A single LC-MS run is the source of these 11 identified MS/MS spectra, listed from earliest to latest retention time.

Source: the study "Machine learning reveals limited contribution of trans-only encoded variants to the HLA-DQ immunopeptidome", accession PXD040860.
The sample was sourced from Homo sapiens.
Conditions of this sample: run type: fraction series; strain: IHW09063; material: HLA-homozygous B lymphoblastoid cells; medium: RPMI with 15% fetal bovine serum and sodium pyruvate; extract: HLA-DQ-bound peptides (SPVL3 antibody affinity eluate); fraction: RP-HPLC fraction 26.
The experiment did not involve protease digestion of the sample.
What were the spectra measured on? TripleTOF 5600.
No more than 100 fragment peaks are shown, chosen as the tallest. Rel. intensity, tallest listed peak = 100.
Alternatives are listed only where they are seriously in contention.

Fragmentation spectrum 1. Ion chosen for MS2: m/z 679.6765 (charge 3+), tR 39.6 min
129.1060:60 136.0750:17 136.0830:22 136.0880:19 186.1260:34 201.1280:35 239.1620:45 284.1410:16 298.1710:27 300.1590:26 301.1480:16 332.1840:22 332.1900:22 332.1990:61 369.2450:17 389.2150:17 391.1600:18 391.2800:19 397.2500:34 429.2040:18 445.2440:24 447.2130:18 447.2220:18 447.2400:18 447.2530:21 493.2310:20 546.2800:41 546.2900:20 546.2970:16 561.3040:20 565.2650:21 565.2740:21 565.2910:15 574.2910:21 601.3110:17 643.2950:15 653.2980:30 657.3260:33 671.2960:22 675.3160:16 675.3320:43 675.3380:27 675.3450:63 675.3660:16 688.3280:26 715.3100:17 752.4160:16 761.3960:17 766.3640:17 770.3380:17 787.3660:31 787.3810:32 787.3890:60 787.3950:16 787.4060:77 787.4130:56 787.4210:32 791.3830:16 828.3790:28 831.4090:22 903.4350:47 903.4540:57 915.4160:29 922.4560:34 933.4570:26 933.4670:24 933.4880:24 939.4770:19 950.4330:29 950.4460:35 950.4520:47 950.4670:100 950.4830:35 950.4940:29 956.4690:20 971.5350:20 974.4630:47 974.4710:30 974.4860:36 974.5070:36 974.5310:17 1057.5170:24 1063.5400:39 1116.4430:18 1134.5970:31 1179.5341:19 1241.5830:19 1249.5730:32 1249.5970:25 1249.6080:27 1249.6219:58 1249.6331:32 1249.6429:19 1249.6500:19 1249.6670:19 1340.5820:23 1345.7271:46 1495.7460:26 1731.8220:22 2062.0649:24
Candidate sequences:
#1 VPTVFENYIADIEVDGKQ, probability 99%
PTMs: none
Molecular formula: C92H141N21O31
Error: -1.3 ppm
Bond coverage: 11 of 17
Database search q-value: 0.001
Species: Homo sapiens
Stretches of unproven order: V1-T3, F5-N7, G16-Q18
Annotated peaks:
ion	m/z
y3	332.1900
y4	447.2220
y5	546.2900
y6	675.3320
y8	903.4350
y9	974.4860
b3	298.1710
b4	397.2500
b7	787.3950
b8	950.4670
b9	1063.5400
b10	1134.5970
b11	1249.6080
y4-H2O	429.2040
y6-H2O	657.3260
y9-H2O	956.4690
immonium Y	136.0750

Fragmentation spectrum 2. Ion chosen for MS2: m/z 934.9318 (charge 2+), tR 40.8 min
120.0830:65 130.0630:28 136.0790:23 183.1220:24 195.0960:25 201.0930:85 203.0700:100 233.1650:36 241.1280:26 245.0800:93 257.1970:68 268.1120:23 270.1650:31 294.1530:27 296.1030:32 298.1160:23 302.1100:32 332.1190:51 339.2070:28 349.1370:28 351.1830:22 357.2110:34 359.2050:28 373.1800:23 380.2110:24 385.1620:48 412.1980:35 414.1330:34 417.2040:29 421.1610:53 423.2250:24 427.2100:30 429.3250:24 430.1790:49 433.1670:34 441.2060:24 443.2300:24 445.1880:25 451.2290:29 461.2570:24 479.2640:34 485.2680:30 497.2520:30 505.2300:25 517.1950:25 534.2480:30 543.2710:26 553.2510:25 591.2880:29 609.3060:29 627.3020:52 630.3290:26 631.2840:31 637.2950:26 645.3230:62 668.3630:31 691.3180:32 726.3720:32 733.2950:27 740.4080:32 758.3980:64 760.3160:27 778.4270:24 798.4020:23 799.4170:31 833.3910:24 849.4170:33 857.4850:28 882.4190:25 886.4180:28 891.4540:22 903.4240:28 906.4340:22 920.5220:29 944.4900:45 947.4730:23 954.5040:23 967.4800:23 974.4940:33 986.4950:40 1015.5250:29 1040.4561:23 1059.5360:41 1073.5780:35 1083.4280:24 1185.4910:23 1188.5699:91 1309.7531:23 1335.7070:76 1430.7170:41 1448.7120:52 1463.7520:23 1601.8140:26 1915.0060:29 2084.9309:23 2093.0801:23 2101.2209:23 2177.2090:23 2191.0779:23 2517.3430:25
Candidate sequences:
#1 SDLNKSIWDEFISDEA, probability 90%
PTMs: none
Molecular formula: C82H121N19O31
Error: +0.8 ppm
Bond coverage: 8 of 15
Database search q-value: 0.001
Species: Homo sapiens
Stretches of unproven order: S1-D2, L3-S6, S13-A16
Annotated peaks:
ion	m/z
y4	421.1610
y5	534.2480
b2	203.0700
b6	645.3230
b7	758.3980
b8	944.4900
b9	1059.5360
b10	1188.5699
b12	1448.7120
y15-H2O 2+	882.4190
b6-H2O	627.3020
b7-H2O	740.4080
b12-H2O	1430.7170
internal DEFI	505.2300
immonium F	120.0830

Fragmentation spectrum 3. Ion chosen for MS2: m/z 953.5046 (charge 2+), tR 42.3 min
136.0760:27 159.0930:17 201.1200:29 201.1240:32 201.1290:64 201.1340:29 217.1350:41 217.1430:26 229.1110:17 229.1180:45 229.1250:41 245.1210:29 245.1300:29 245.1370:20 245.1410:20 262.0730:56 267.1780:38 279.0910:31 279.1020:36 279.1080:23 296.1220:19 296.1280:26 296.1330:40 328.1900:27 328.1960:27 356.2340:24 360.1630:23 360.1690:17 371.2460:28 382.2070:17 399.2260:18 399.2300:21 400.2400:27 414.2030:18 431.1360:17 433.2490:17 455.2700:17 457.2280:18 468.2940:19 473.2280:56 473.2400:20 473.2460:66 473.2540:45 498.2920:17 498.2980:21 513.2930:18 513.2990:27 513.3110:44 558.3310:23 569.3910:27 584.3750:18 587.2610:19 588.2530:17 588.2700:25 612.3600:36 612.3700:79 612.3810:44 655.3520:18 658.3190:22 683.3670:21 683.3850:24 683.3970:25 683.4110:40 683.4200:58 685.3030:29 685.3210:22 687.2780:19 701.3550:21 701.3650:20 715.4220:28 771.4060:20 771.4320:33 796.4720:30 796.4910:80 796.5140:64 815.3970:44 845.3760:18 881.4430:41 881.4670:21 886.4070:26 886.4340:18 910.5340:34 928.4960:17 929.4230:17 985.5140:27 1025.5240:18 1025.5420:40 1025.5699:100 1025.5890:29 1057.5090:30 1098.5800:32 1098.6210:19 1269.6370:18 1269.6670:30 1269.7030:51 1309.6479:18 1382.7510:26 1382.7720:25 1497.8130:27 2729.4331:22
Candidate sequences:
#1 GKVDIVAINDPFIDLNY, probability 99%
PTMs: none
Molecular formula: C88H136N20O27
Error: +3.3 ppm
Bond coverage: 10 of 16
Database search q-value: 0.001
Species: Homo sapiens
Stretches of unproven order: G1-I5, P11-F12, N16-Y17
Annotated peaks:
ion	m/z
y2	296.1220
y7	881.4430
b5	513.2990
b6	612.3700
b7	683.4110
b8	796.4910
b9	910.5340
b10	1025.5699
b10 2+	513.2930
b12	1269.6670
b13	1382.7720
b14	1497.8130
y2-NH3	279.1020
b3-H2O	267.1780
b4-H2O	382.2070
b13-NH3 2+	683.3670
a6	584.3750
internal DIVA	399.2260
internal DPFI	473.2400
immonium Y	136.0760

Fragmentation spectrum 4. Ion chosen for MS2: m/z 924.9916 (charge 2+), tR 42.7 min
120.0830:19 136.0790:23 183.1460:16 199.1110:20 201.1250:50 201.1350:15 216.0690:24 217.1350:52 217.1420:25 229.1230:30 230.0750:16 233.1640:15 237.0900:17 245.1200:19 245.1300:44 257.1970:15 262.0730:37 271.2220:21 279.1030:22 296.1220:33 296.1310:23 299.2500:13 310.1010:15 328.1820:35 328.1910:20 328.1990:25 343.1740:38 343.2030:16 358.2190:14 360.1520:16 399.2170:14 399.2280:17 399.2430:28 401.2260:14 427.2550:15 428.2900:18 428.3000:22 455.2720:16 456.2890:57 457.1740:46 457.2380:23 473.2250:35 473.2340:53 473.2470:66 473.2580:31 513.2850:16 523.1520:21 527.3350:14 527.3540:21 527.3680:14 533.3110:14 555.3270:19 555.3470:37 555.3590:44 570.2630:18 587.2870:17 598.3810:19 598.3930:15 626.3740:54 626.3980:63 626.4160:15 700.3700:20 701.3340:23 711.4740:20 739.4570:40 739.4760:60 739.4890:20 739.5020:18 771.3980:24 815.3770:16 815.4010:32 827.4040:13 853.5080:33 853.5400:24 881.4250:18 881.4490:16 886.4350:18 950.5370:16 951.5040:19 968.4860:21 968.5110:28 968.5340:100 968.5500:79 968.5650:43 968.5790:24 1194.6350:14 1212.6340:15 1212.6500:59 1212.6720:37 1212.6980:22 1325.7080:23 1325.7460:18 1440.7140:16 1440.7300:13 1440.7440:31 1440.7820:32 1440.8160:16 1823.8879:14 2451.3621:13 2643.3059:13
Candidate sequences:
#1 KVDIVAINDPFIDLNY, probability 99%
PTMs: none
Molecular formula: C86H133N19O26
Error: +0.9 ppm
Bond coverage: 12 of 15
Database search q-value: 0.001
Species: Homo sapiens
Stretches of unproven order: K1-D3, N15-Y16
Annotated peaks:
ion	m/z
y2	296.1220
y7	881.4490
b3	343.2030
b4	456.2890
b5	555.3470
b6	626.3980
b7	739.4760
b8	853.5080
b8 2+	427.2550
b9	968.5340
b10 2+	533.3110
b11	1212.6720
b12	1325.7460
b13	1440.7820
y2-NH3	279.1030
b9-H2O	950.5370
b9-NH3	951.5040
b11-H2O	1194.6350
a4	428.2900
a6	598.3930
internal VDI	328.1910
internal DIVA	399.2280
internal PFIDLN	700.3700
immonium F	120.0830
immonium Y	136.0790

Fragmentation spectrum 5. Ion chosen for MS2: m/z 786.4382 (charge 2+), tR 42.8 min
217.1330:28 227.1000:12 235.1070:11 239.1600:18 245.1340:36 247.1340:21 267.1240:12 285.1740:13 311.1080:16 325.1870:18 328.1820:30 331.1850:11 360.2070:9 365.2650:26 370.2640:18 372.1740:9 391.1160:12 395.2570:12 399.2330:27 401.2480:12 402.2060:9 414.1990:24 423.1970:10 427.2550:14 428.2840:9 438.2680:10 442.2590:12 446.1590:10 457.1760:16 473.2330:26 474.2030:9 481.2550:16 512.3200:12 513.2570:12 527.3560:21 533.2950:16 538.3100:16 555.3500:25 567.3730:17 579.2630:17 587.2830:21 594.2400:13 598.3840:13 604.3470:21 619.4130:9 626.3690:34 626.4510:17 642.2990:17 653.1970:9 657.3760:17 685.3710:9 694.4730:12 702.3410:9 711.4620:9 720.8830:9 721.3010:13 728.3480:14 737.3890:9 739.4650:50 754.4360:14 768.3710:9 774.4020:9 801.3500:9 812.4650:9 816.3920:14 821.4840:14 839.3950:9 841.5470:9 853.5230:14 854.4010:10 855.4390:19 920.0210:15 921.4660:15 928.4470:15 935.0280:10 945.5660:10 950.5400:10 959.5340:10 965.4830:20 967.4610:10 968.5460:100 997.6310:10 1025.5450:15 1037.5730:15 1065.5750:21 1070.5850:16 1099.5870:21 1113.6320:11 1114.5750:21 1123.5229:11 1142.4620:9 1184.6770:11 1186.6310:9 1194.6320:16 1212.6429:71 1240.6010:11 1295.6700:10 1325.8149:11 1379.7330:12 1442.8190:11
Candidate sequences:
#1 KVDIVAINDPFIDL, probability 99%
PTMs: none
Molecular formula: C73H118N16O22
Error: +0.8 ppm
Bond coverage: 8 of 13
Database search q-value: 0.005
Species: Homo sapiens
Stretches of unproven order: K1-V5, I12-D13
Annotated peaks:
ion	m/z
y3	360.2070
b5	555.3500
b6	626.3690
b7	739.4650
b8	853.5230
b8 2+	427.2550
b9	968.5460
b10	1065.5750
b10 2+	533.2950
b11	1212.6429
b13 2+	720.8830
y7-NH3	816.3920
y10-NH3	1099.5870
b3-H2O	325.1870
b4-H2O	438.2680
b5-NH3	538.3100
b9-H2O	950.5400
b11-H2O	1194.6320
a6	598.3840
internal VDI	328.1820
internal DPFI	473.2330

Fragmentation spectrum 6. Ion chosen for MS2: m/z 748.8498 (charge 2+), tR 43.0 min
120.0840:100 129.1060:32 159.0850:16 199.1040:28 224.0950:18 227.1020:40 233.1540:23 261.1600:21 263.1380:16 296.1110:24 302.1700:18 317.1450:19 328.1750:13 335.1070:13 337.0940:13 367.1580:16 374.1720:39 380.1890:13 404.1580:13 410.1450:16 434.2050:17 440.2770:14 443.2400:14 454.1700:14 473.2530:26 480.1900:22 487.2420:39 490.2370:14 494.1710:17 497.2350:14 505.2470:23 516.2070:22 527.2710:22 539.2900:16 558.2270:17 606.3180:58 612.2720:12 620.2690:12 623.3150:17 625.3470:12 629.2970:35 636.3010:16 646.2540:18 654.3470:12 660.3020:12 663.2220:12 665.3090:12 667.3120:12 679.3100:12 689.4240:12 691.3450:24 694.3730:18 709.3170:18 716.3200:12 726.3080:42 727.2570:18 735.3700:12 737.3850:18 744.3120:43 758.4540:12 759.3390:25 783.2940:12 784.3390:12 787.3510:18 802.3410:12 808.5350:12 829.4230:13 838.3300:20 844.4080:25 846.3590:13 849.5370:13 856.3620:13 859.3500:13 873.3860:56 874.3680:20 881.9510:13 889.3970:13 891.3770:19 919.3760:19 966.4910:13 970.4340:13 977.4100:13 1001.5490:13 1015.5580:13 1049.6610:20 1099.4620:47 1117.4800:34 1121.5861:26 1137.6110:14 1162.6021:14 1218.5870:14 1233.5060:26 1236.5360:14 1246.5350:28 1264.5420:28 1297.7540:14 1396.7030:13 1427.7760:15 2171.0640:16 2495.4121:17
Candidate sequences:
#1 ADGNGTIDFPEFLT, probability 90%
PTMs: none
Molecular formula: C67H97N15O24
Error: +1.3 ppm
Bond coverage: 6 of 13
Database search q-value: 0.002
Species: Homo sapiens
Stretches of unproven order: A1-T6, P10-E11, L13-T14
Annotated peaks:
ion	m/z
y2	233.1540
y5	606.3180
b6	516.2070
b7	629.2970
b8	744.3120
b9	891.3770
b11	1117.4800
b12	1264.5420
y6-H2O	735.3700
b7-NH3	612.2720
b8-H2O	726.3080
b9-H2O	873.3860
b9-NH3	874.3680
b10-H2O	970.4340
b11-H2O	1099.4620
b12-H2O	1246.5350
a8	716.3200
internal FPE	374.1720

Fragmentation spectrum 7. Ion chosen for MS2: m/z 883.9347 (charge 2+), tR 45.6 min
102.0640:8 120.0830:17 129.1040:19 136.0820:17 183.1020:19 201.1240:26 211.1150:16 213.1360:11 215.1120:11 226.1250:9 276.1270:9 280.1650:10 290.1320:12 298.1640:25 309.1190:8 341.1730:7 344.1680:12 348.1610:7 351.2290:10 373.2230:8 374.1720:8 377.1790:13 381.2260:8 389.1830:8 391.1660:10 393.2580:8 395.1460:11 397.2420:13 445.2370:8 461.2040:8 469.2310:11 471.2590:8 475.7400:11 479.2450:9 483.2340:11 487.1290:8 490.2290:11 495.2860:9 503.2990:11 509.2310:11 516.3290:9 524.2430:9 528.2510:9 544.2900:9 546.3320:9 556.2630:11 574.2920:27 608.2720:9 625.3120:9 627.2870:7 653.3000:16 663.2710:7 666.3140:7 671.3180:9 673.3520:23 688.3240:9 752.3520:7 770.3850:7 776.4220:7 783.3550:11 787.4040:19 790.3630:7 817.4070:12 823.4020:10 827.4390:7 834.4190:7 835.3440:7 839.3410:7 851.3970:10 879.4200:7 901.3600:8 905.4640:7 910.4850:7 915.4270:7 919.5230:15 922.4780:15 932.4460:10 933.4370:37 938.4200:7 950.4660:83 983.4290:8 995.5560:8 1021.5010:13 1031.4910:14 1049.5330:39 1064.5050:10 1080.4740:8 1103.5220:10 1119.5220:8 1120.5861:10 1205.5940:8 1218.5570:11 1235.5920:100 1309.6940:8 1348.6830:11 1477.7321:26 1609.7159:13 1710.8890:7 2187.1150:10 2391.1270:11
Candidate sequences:
#1 VPTVFENYVADIEVDG, probability 98%
PTMs: none
Molecular formula: C80H119N17O28
Error: +7.8 ppm
Bond coverage: 9 of 15
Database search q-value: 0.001
Stretches of unproven order: V1-V4, F5-E6, V14-G16
Annotated peaks:
ion	m/z
y3	290.1320
y8	817.4070
b4	397.2420
b6	673.3520
b7	787.4040
b8	950.4660
b9	1049.5330
b10	1120.5861
b11	1235.5920
b12	1348.6830
b13	1477.7321
b3-H2O	280.1650
b7-NH3	770.3850
b8-H2O	932.4460
b8-NH3	933.4370
b10-NH3	1103.5220
b11-NH3	1218.5570
internal VFEN	490.2290
internal PTVFE	574.2920
immonium F	120.0830

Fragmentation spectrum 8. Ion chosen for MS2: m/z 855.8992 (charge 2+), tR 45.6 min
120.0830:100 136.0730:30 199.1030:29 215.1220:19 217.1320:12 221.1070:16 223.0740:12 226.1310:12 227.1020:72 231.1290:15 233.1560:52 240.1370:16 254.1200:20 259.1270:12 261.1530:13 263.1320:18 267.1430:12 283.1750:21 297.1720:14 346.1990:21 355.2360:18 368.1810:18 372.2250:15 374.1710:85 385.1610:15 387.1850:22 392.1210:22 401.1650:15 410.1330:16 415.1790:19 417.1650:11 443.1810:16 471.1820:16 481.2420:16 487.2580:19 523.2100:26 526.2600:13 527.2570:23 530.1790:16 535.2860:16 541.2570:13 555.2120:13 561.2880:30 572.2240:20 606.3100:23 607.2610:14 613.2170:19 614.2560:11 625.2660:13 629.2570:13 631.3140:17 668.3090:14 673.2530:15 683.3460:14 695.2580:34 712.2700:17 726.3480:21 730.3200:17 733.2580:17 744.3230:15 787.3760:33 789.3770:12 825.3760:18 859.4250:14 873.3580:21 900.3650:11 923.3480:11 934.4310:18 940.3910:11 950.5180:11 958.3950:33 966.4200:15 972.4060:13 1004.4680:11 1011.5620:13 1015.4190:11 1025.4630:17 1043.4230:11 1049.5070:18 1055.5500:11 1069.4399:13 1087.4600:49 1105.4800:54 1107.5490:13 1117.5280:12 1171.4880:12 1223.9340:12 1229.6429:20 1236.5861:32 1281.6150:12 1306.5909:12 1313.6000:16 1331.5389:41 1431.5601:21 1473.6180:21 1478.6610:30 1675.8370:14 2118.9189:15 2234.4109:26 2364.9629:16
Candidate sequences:
#1 VDADGNGTIDFPEFLT, probability 90%
PTMs: none
Molecular formula: C76H111N17O28
Error: +3.2 ppm
Bond coverage: 6 of 15
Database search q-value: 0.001
Species: Homo sapiens
Stretches of unproven order: V1-D4, G5-N6, T8-D10, P12-F14, L15-T16
Annotated peaks:
ion	m/z
y5	606.3100
b4	401.1650
b6	572.2240
b7	629.2570
b10	958.3950
b11	1105.4800
b14	1478.6610
y11-NH3	1236.5861
b6-NH3	555.2120
b9-H2O	825.3760
b10-H2O	940.3910
b11-H2O	1087.4600
internal FPE	374.1710
internal GTID	387.1850
immonium F	120.0830

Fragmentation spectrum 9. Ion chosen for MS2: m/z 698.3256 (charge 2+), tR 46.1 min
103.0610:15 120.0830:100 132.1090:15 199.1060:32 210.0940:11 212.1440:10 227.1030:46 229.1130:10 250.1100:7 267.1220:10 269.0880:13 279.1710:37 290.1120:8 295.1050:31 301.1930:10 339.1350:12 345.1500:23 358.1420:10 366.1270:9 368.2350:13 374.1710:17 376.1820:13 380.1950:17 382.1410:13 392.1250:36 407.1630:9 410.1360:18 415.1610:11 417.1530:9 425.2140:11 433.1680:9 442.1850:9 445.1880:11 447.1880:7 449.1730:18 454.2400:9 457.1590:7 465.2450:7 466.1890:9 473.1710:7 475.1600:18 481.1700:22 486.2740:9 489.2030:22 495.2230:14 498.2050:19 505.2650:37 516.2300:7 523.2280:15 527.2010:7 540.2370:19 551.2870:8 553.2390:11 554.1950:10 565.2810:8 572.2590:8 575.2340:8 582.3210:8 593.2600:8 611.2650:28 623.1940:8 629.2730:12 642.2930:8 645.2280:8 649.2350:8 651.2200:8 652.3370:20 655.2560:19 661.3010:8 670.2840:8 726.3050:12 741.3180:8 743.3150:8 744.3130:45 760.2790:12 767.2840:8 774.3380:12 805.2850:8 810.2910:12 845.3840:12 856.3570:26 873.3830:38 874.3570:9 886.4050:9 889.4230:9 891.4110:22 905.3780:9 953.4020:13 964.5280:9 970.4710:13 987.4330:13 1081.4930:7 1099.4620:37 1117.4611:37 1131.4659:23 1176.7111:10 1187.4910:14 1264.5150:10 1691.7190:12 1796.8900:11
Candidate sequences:
#1 ADGNGTIDFPEFL, probability 90%
PTMs: none
Molecular formula: C63H90N14O22
Error: +0.9 ppm
Bond coverage: 5 of 12
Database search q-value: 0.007
Species: Homo sapiens
Stretches of unproven order: A1-N4, T6-D8, P10-E11, F12-L13
Annotated peaks:
ion	m/z
y2	279.1710
y4	505.2650
y5	652.3370
b4	358.1420
b5	415.1610
b8	744.3130
b11	1117.4611
b8-H2O	726.3050
b9-H2O	873.3830
b9-NH3	874.3570
b11-H2O	1099.4620
internal FPE	374.1710
internal DFPE	489.2030
immonium F	120.0830

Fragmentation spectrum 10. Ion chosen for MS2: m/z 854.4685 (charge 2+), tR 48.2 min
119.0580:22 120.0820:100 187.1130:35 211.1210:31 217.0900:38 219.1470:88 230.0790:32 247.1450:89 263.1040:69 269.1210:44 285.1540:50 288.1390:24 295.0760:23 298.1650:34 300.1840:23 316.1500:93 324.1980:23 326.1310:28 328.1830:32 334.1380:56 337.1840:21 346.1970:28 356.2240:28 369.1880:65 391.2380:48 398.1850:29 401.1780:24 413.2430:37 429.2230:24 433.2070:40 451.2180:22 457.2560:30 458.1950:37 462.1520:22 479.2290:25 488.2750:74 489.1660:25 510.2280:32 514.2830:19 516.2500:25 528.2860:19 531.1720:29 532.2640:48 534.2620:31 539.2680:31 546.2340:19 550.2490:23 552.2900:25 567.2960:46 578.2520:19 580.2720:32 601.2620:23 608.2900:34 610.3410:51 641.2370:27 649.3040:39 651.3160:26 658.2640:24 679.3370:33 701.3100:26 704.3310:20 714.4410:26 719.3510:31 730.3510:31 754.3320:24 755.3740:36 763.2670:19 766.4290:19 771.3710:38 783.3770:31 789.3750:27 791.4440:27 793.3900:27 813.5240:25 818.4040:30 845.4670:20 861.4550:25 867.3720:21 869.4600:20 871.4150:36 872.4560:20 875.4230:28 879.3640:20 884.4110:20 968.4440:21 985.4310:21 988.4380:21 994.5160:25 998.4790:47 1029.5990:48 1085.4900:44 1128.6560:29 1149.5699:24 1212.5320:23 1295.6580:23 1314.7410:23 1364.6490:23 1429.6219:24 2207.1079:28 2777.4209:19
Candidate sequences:
#1 FVFDAVTDVIIKNNL, probability 99%
PTMs: none
Molecular formula: C80H126N18O23
Error: -1.1 ppm
Bond coverage: 7 of 14
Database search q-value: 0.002
Stretches of unproven order: F1-V2, D4-A5, T7-D8, K12-L15
Annotated peaks:
ion	m/z
y4	488.2750
y6	714.4410
y7	813.5240
y9	1029.5990
y10	1128.6560
y12	1314.7410
b2	247.1450
b5	580.2720
b6	679.3370
a2	219.1470
parent-H2O 2+	845.4670
immonium F	120.0820

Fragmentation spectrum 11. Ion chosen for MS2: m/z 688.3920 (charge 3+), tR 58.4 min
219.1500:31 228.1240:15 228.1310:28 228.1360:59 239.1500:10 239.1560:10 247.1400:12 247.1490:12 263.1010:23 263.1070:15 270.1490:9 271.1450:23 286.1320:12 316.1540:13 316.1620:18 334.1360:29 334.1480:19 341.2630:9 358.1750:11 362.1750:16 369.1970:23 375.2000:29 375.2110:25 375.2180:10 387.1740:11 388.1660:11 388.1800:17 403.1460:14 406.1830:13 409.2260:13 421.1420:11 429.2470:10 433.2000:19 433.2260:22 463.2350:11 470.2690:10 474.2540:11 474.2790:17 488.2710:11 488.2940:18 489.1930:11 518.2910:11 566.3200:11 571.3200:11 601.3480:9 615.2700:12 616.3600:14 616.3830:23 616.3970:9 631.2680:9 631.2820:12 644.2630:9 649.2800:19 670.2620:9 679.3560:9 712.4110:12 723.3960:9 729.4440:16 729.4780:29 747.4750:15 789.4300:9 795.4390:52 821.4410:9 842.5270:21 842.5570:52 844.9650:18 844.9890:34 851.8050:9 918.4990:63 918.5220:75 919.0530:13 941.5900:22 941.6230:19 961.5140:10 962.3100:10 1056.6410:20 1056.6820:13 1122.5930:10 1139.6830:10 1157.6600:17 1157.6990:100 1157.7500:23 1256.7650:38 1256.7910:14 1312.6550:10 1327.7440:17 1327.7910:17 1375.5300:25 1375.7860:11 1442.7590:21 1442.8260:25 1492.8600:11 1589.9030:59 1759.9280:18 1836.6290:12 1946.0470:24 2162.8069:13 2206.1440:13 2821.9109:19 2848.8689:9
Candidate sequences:
#1 VQFVFDAVTDVIIKNNLK, probability 99%
PTMs: none
Molecular formula: C96H155N23O27
Error: +3.8 ppm
Bond coverage: 11 of 17
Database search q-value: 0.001
Stretches of unproven order: V1-Q2, K14-K18
Annotated peaks:
ion	m/z
y5	616.3830
y7	842.5570
y8	941.6230
y9	1056.6410
y10	1157.6990
y11	1256.7650
y12	1327.7910
y13	1442.8260
y14	1589.9030
y15 2+	844.9890
y16 2+	918.5220
b2	228.1360
b3	375.2000
b4	474.2790
y10-H2O	1139.6830
b3-NH3	358.1750
internal VTD	316.1540
internal VFD	362.1750